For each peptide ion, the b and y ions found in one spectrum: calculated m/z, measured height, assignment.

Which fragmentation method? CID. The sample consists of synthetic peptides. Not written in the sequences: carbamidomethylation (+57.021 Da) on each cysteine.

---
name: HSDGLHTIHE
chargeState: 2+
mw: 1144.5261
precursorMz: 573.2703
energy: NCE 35
mz: [225.098,285.119,318.659,324.148,340.125,398.203,461.225,499.251,504.741,510.231,636.310,647.290,748.337,749.394,806.416,861.421,921.442,1008.474]
intensity: [20.0,55.0,10.0,5.0,10.0,15.0,5.0,100.0,40.0,25.0,20.0,15.0,15.0,10.0,25.0,70.0,55.0,45.0]
assignment: ["b2","y2","y5(2+)","b6(2+)","b3","y3","y8(2+)","y4","y9(2+)","b5","y5","b6","b7","y6","y7","b8","y8","y9"]

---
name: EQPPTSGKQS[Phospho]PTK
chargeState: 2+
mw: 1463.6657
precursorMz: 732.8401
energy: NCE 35
mz: [258.108,345.213,512.212,555.763,604.290,640.294,659.787,825.410,1110.519,1207.572]
intensity: [2.0,6.0,1.0,18.0,100.0,2.0,4.0,2.0,2.0,4.0]
assignment: ["b2","y3","y4","y10(2+)","y11(2+)","b6","b12(2+)","b8","y10","y11"]

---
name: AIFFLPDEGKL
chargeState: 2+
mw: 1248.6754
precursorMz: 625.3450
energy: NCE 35
mz: [185.128,260.197,317.218,332.197,446.261,459.750,479.265,533.284,559.798,561.288,589.826,592.349,658.341,689.402,771.425,804.429,918.493,933.472,990.493,1065.562,1118.588]
intensity: [2.0,2.0,3.0,12.0,5.0,1.0,23.0,63.0,100.0,4.0,5.0,66.0,92.0,2.0,34.0,2.0,30.0,6.0,4.0,33.0,10.0]
assignment: ["b2","y2","y3","b3","y4","y8(2+)","b4","y9(2+)","b10(2+)","y5","y10(2+)","b5","y6","b6","y7","b7","y8","b8","b9","y9","b10"]

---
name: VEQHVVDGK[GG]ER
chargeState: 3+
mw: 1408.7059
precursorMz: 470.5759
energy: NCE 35
mz: [175.119,229.118,273.653,297.156,302.164,304.162,346.690,357.177,359.678,404.203,409.212,432.714,458.746,494.236,527.275,546.299,553.783,591.305,593.304,603.321,618.304,655.826,692.373,718.348,807.400,817.416,864.421,916.485]
intensity: [6.0,32.0,13.0,14.0,40.0,23.0,16.0,6.0,19.0,29.0,12.0,48.0,100.0,18.0,20.0,16.0,20.0,68.0,28.0,30.0,7.0,90.0,13.0,60.0,14.0,14.0,3.0,3.0]
assignment: ["y1","b2","y3(2+)","b5(2+)","y4(2+)","y2","b6(2+)","b3","y5(2+)","b7(2+)","y6(2+)","b8(2+)","y7(2+)","b4","y8(2+)","y3","b9(2+)","y9(2+)","b5","y4","b10(2+)","y10(2+)","b6","y5","b7","y6","b8","y7"]

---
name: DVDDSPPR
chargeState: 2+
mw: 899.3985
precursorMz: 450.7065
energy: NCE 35
mz: [175.119,215.103,228.632,272.172,330.130,343.659,369.224,393.193,445.157,456.257,532.189,571.283,629.241,686.310,726.294]
intensity: [5.0,26.0,2.0,3.0,19.0,3.0,52.0,6.0,18.0,15.0,31.0,28.0,2.0,100.0,1.0]
assignment: ["y1","b2","y4(2+)","y2","b3","y6(2+)","y3","y7(2+)","b4","y4","b5","y5","b6","y6","b7"]

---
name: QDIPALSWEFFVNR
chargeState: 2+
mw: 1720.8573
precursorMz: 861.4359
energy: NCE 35
mz: [244.093,289.162,357.177,388.230,454.230,525.267,535.299,599.306,638.351,682.367,683.351,725.383,739.893,797.407,811.410,911.462,997.489,1040.505,1084.521,1187.573,1197.605,1268.642,1334.642,1365.695,1433.710,1478.779,1547.753]
intensity: [2.0,4.0,25.0,7.0,1.0,4.0,14.0,3.0,8.0,17.0,56.0,16.0,16.0,4.0,17.0,4.0,24.0,6.0,56.0,5.0,15.0,4.0,4.0,100.0,6.0,6.0,2.0]
assignment: ["b2","y2","b3","y3","b4","b5","y4","y9(2+)","b6","y5","y11(2+)","b7","y12(2+)","y13(2+)","y6","b8","y7","b9","y8","b10","y9","y10","b11","y11","b12","y12","b13"]

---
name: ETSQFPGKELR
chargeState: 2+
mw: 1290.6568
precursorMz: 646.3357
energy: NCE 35
mz: [231.098,288.203,318.130,350.211,417.246,423.745,446.188,487.775,531.291,545.341,559.280,581.814,593.257,602.362,690.309,699.415,846.483,875.426,974.542,1004.468,1061.574,1117.552]
intensity: [2.0,33.0,2.0,1.0,7.0,4.0,3.0,3.0,30.0,2.0,2.0,28.0,9.0,11.0,3.0,100.0,27.0,1.0,5.0,21.0,6.0,3.0]
assignment: ["b2","y2","b3","y6(2+)","y3","y7(2+)","b4","y8(2+)","y9(2+)","y4","b10(2+)","y10(2+)","b5","y5","b6","y6","y7","b8","y8","b9","y9","b10"]

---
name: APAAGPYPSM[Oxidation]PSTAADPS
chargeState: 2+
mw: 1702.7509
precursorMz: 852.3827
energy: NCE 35
mz: [311.171,318.130,389.167,460.204,561.251,628.309,648.284,725.362,745.336,812.394,892.372,959.429,1056.482,1076.456,1143.514,1244.562,1315.599,1386.636,1393.594,1464.631,1501.663]
intensity: [2.0,11.0,2.0,3.0,6.0,34.0,3.0,2.0,45.0,6.0,4.0,58.0,2.0,33.0,13.0,9.0,10.0,33.0,6.0,2.0,100.0]
assignment: ["b4","y3","y4","y5","y6","b7","y7","b8","y8","b9","y9","b10","b11","y11","b12","b13","b14","b15","y14","y15","b16"]

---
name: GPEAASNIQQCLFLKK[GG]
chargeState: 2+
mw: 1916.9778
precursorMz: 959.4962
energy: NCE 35
mz: [284.124,355.161,389.251,426.198,502.335,513.230,589.821,627.273,646.363,649.403,703.385,740.357,746.901,762.487,782.419,817.938,829.422,868.416,882.459,922.518,930.985,996.474,1050.576,1156.505,1178.635,1269.589,1291.719,1405.762,1416.658,1492.794,1529.742,1563.831,1634.868,1657.837,1763.911]
intensity: [2.0,8.0,86.0,22.0,66.0,11.0,4.0,11.0,4.0,95.0,6.0,24.0,11.0,40.0,9.0,32.0,2.0,20.0,11.0,86.0,18.0,22.0,51.0,10.0,100.0,22.0,56.0,44.0,29.0,70.0,47.0,19.0,6.0,40.0,2.0]
assignment: ["b3","b4","y2","b5","y3","b6","y8(2+)","b7","y9(2+)","y4","y10(2+)","b8","y11(2+)","y5","y12(2+)","y13(2+)","b15(2+)","b9","y14(2+)","y6","y15(2+)","b10","y7","b11","y8","b12","y9","y10","b13","y11","b14","y12","y13","b15","y14"]

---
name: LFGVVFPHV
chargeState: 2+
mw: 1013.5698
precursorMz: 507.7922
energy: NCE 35
mz: [255.145,261.160,318.181,352.198,417.250,449.253,451.250,499.266,516.318,598.335,663.386,697.403,754.425,901.493]
intensity: [7.0,36.0,13.0,12.0,50.0,6.0,8.0,71.0,14.0,95.0,7.0,6.0,100.0,3.0]
assignment: ["y2","b2","b3","y3","b4","b8(2+)","y8(2+)","y4","b5","y5","b6","y6","y7","y8"]

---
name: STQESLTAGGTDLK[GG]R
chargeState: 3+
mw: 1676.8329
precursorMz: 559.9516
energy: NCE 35
mz: [175.119,189.087,265.674,317.146,323.188,373.711,402.222,417.257,430.733,446.188,516.775,530.341,533.220,573.317,616.833,645.368,646.304,681.355,745.384,746.416,747.352,752.368,795.908,803.437,818.389,860.458,931.496,932.432]
intensity: [3.0,11.0,3.0,2.0,2.0,5.0,10.0,7.0,17.0,8.0,28.0,8.0,7.0,9.0,30.0,11.0,5.0,87.0,100.0,77.0,5.0,2.0,1.0,7.0,1.0,11.0,2.0,2.0]
assignment: ["y1","b2","y3(2+)","b3","y4(2+)","y5(2+)","y6(2+)","y2","y7(2+)","b4","y9(2+)","y3","b5","y10(2+)","y11(2+)","y4","b6","y12(2+)","y13(2+)","y5","b7","b14(2+)","y14(2+)","y6","b8","y7","y8","b10"]

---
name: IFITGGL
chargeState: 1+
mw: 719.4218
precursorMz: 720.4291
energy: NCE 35
mz: [246.145,261.160,347.193,374.244,460.277,475.292,532.313,589.334,607.345]
intensity: [5.0,27.0,84.0,17.0,73.0,69.0,76.0,100.0,15.0]
assignment: ["y3","b2","y4","b3","y5","b4","b5","b6","y6"]

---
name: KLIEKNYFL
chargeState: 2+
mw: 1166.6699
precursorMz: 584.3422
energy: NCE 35
mz: [242.186,242.660,279.170,355.270,442.234,445.261,484.313,518.795,556.277,612.408,684.372,726.451,813.414,889.514,926.498,1036.583,1039.582]
intensity: [8.2,3.1,21.7,19.6,2.1,4.1,19.6,100.0,4.1,12.4,16.5,6.2,27.8,28.9,56.7,6.2,46.4]
assignment: ["b2","b4(2+)","y2","b3","y3","b7(2+)","b4","b8(2+)","y4","b5","y5","b6","y6","b7","y7","b8","y8"]

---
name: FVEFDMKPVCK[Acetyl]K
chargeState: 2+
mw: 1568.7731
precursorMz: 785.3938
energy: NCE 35
mz: [247.144,317.218,376.187,466.756,477.249,523.255,524.270,576.317,597.804,638.282,662.325,673.370,711.860,769.323,801.465,897.417,932.506,994.470,1047.533,1093.539,1194.601,1253.569,1323.644,1423.675]
intensity: [6.0,5.0,11.0,6.0,13.0,6.0,4.0,3.0,22.0,21.0,40.0,100.0,11.0,15.0,23.0,8.0,57.0,1.0,29.0,9.0,21.0,4.0,17.0,7.0]
assignment: ["b2","y2","b3","y7(2+)","y3","b4","y8(2+)","y4","y9(2+)","b5","y10(2+)","y5","y11(2+)","b6","y6","b7","y7","b8","y8","b9","y9","b10","y10","b11"]